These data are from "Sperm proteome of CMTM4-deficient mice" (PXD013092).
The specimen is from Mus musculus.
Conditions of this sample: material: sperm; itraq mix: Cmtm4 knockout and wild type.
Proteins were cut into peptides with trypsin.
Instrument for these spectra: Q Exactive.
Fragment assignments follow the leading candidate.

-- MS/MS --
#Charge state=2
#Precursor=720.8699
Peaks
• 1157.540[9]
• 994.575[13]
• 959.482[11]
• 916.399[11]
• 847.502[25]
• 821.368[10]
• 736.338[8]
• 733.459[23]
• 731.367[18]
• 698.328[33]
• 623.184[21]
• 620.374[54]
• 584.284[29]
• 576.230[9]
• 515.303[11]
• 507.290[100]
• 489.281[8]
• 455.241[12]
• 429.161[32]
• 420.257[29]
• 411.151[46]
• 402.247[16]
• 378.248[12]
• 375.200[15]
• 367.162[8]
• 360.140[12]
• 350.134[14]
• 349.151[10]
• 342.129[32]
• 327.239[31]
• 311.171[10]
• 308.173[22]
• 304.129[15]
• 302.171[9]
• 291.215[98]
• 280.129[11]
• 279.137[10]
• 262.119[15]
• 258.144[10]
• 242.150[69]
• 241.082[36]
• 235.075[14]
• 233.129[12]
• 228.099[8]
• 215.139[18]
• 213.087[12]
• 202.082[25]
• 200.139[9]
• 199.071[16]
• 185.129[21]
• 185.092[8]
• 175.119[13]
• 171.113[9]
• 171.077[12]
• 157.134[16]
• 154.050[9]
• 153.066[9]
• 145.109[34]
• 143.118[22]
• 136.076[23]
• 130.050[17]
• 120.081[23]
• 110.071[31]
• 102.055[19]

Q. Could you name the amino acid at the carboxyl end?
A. K, lysine.

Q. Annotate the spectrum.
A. y1 = 291.215; y2 = 420.257; y3 = 507.290; y4 = 620.374; y5 = 733.459; y6 = 847.502; y7 = 994.575; b1 = 130.050; b3 = 360.140; b7 = 821.368; y2-H2O = 402.247; y3-H2O = 489.281; b2-H2O = 241.082; b3-H2O = 342.129; b4-H2O = 429.161; b5-H2O = 576.230; a1 = 102.055; internal FN = 262.119; internal SFN = 349.151; internal FNL = 375.200; imm(F) = 120.081; whole tag = 145.109

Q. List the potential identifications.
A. (+42.01)-SETSFNLISEK(+144.10)
Match probability: 99%

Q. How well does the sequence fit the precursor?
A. By calculation the m/z is 720.8706, which means an error of -0.9 ppm.

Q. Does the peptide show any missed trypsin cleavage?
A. None.